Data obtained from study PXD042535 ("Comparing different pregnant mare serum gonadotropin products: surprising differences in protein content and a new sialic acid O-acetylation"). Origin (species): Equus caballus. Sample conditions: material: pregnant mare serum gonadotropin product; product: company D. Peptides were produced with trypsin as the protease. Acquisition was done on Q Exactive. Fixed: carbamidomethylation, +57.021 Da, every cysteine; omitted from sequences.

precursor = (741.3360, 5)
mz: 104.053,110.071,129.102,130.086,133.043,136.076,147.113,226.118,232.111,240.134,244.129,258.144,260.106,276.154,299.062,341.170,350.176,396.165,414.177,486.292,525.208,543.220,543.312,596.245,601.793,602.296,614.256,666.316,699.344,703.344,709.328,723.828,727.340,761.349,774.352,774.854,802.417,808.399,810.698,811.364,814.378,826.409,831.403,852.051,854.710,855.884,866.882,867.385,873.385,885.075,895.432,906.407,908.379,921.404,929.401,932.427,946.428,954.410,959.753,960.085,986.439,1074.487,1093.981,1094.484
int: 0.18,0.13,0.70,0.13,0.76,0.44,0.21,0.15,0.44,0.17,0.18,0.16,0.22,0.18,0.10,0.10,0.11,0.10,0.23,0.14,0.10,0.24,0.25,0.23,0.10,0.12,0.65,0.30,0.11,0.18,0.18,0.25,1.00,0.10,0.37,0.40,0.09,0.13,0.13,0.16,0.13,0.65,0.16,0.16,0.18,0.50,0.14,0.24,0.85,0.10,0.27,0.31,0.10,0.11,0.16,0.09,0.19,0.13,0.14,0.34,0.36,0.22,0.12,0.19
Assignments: 147.113: y1 +K | 276.154: y2 +E | 486.292: y4 +PL | 543.312: y5 +G | 703.344: y6 +C | 831.403: y7 +Q | 946.428: y8 +D | 1074.487: y9 +Q | 601.793: y10²⁺ +K | 666.316: y11²⁺ +E | 723.828: y12²⁺ +D | 774.352: y13²⁺ +T | 855.884: y14²⁺ +Y | 929.401: y15²⁺ +M[+15.9949] | 1093.981: y18²⁺ +SEI | 810.698: y20³⁺ +DK | 873.385: y22³⁺ +GM | 906.407: y23³⁺ +V | 959.753: y24³⁺ +C | 414.177: b3 +EFH | 543.220: b4 +E | 614.256: b5 +A | 727.340: b6 +I | 826.409: b7 +V | 986.439: b8 +C | 866.882: b15²⁺ | 129.102: y1-H2O | 130.086: y1-NH3 | 258.144: y2-H2O | 814.378: y7-NH3 | 396.165: b3-H2O | 525.208: b4-H2O | 596.245: b5-H2O | 709.328: b6-H2O | 808.399: b7-H2O | 699.344: a6 | 232.111: int VC-CO | 244.129: int DK | 260.106: int VC | 104.053: Imm-M | 110.071: Imm-H | 133.043: Imm-C(cam) | 136.076: Imm-Y | 602.296: y10²⁺ M+1 | 774.854: y13²⁺ M+1 | 867.385: b15²⁺ M+1 | 960.085: y24³⁺ M+1 | 1094.484: y18²⁺ M+1
Sequence: EFHEAIVCVGMDKSEIM[+15.9949]YTDEKQDQCGPLEK (0.95)
Mods: oxidation on M17
Formula: C156H244N40O56S4
Calculated monoisotopic mass: 3701.6358 Da
Intensity explained: 86%
Bonds covered: 24 of 30
Source protein: Lipocalin/cytosolic fatty-acid binding domain-containing protein (LOC100050100, A0A9L0RPN5)
Residues: 158-188
Observed mass: 3701.644 Da